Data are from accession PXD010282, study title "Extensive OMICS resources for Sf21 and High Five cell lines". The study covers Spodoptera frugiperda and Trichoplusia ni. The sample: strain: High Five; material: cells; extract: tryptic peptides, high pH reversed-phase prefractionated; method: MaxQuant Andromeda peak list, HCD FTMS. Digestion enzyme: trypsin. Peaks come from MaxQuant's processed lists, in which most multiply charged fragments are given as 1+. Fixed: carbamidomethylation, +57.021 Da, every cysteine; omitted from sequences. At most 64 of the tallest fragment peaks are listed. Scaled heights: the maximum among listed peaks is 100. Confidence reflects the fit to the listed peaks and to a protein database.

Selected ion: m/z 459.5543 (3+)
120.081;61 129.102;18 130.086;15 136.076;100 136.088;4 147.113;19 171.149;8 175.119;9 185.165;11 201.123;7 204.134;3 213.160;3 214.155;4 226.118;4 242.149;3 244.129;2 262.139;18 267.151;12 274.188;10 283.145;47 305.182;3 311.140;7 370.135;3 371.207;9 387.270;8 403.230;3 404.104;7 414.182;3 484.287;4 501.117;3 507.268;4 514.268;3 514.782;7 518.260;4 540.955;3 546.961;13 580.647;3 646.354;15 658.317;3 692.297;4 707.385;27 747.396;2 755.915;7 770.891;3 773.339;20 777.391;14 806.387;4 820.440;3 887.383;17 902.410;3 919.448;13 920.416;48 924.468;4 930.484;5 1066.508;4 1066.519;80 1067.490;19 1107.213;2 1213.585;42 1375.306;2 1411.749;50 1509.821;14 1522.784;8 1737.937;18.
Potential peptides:
#1 YFFGDRESIDK - very high
Mods: none
Formula: C63H89N15O20
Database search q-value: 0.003
Protein match: Glucosidase 2 subunit beta (LOC113496754, A0A7E5VUD8)
Organism: Trichoplusia ni
Fragment annotation:
imm. Y	136.076
y9	1066.519
imm. F	120.081
a2	283.145
y10	1213.585
y1	147.113
y2	262.139
y1-H2O	129.102
y1-NH3	130.086
y8	919.448
SI internal	201.123
b2	311.140
y2-H2O	244.129
y6	747.396